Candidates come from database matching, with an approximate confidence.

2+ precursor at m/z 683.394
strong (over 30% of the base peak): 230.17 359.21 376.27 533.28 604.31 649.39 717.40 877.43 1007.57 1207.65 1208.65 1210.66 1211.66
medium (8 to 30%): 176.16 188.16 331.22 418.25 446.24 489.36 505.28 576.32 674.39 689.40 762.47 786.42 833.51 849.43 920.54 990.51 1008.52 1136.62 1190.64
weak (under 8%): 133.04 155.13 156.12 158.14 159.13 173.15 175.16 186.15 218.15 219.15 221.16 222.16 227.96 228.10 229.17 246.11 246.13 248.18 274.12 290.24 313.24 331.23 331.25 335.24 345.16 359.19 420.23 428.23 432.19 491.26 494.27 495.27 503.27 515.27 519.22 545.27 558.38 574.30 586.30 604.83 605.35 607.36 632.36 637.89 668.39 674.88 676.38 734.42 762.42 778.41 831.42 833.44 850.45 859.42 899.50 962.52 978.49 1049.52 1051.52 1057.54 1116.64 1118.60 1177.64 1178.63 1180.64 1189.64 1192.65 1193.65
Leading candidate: (tmt)-ESSALC(cam)LK(tmt)
Probability: 99%
Molecular formula: C53[13C]8H106N12[15N]2O18S
Calculated monoisotopic mass: 1364.7739 Da
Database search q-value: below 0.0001
Neutral mass: 1364.773 Da
Residues the ladder does not order: none
Identified fragments: 376.27 (y1); 489.36 (y2); 649.39 (y3); 762.47 (y4); 833.51 (y5); 920.54 (y6); 1007.57 (y7); 359.21 (b1); 446.24 (b2); 533.28 (b3); 604.31 (b4); 717.40 (b5); 877.43 (b6); 990.51 (b7); 632.36 (y3-NH3); 428.23 (b2-H2O); 515.27 (b3-H2O); 586.30 (b4-H2O); 859.42 (b6-H2O); 331.22 (a1); 418.25 (a2); 505.28 (a3); 576.32 (a4); 689.40 (a5); 849.43 (a6); 962.52 (a7); 674.39 (parent-H2O^2); 674.88 (parent-NH3^2); 228.10 (int(SSA-H2O)); 246.11 (int(SSA)); 246.13 (int(LC(cam)-CO)); 274.12 (int(LC(cam))); 345.16 (int(ALC(cam))); 359.19 (int(SSAL)); 432.19 (int(SALC(cam))); 133.04 (imm. C(cam)); 230.17 (tag ion)

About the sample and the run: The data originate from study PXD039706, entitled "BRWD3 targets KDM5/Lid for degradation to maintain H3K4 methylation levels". The sample derives from Drosophila melanogaster. 18-24 h embryos lysed in NP40 buffer; anti-HA magnetic bead IP; methanol/chloroform precipitation, trypsin digestion, TMT10plex labelling, pooled; MudPIT (C18/SCX) nanoLC-MS/MS with data-dependent HCD on Orbitrap. Sample conditions: material: embryos; time: 18-24 h after egg laying; extract: anti-HA immunoprecipitation; mixed conditions: BRWD3-HA IP and Oregon-R control IP, 3 replicates each. Proteins were digested with trypsin. Setup: Orbitrap Fusion, HCD.